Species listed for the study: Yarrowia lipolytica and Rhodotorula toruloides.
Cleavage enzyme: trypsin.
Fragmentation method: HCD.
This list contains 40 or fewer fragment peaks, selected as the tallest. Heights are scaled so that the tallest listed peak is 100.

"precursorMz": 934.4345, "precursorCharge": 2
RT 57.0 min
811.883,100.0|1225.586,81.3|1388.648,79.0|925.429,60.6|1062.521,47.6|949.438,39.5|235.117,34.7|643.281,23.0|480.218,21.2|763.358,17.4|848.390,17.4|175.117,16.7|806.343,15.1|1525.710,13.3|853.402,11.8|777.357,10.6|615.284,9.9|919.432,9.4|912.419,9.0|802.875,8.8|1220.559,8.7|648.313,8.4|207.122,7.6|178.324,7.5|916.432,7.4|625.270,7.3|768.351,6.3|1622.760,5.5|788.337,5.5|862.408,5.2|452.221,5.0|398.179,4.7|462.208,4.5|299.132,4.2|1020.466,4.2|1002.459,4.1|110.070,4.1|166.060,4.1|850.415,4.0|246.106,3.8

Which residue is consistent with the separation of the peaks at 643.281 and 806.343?
The residue matching the gap of 163.062 is tyrosine (Y), residue mass 163.063.

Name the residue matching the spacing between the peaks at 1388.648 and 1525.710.
Taking the difference yields 137.062, in agreement with histidine (H), residue mass 137.059.

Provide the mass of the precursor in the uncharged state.
Applying (m/z − 1.00728) × 2 yields 1866.854 Da.

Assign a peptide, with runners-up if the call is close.
SGTPHYYLTAEINMDR 0.99

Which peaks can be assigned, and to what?
110.070 = immonium H, 175.117 = y(1), 207.122 = PH-28 internal, 235.117 = PH internal, 246.106 = b(3), 398.179 = PHY internal, 452.221 = a(5), 462.208 = b(5)-18, 480.218 = b(5), 615.284 = a(6), 625.270 = b(6)-18, 643.281 = b(6), 648.313 = y(5), 763.358 = y(12)^2+, 777.357 = y(6), 788.337 = b(7)-18, 802.875 = y(13)-18^2+, 806.343 = b(7), 811.883 = y(13)^2+, 848.390 = y(7), 853.402 = y(14)-18^2+, 862.408 = y(14)^2+, 919.432 = b(8), 925.429 = p-18^2+, 949.438 = y(8), 1002.459 = b(9)-18, 1020.466 = b(9), 1062.521 = y(9), 1220.559 = b(11), 1225.586 = y(10), 1388.648 = y(11), 1525.710 = y(12), 1622.760 = y(13)

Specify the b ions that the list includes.
b3, b5, b6, b7, b8, b9 and b11.

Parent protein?
Acetyltransferase component of pyruvate dehydrogenase complex (RHTO0S_08e01816g, A0A061B0V2, Rhodotorula toruloides), residues 358 to 373 (shared; other genes: 2).

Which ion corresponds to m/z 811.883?
Ion y(13)^2+ is the peak at m/z 811.883: the last 13 residues (PHYYLTAEINMDR), charge 2+.

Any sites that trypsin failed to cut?
None were missed.